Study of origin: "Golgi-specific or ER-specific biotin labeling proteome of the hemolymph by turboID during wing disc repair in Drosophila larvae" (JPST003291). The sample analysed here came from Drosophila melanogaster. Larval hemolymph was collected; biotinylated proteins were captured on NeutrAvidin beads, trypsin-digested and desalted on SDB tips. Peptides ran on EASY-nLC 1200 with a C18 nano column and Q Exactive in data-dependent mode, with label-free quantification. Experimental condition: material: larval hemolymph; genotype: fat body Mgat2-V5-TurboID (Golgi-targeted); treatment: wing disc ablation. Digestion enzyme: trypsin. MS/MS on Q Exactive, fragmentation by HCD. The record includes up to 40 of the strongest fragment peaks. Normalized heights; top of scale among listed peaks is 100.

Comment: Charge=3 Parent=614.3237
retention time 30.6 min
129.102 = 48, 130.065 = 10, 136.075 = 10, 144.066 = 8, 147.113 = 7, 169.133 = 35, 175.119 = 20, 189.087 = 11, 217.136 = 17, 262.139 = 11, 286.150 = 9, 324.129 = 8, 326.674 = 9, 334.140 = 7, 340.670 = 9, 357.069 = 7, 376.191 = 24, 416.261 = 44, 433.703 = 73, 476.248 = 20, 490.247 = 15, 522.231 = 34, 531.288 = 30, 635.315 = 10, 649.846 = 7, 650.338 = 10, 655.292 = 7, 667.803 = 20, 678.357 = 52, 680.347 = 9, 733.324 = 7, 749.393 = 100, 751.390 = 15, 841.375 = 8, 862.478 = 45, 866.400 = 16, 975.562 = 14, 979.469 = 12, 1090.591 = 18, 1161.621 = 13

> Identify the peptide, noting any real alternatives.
{"DTKPTHADILAFDIQR": "99%"}

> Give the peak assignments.
749.393,y6
433.703,b8^2
678.357,y5
862.478,y7
416.261,y3
522.231,int(PTHAD)
531.288,y4
376.191,b7^2
175.119,y1
1090.591,y9
866.400,b8
490.247,b9^2
975.562,y8
1161.621,y10
189.087,a2
635.315,int(PTHADI)
340.670,b6^2
286.150,y2-NH3
324.129,int(HAD)
334.140,int(AFD)
649.846,y11^2

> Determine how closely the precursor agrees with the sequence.
The error is +0.7 ppm relative to the theoretical m/z of 614.3232.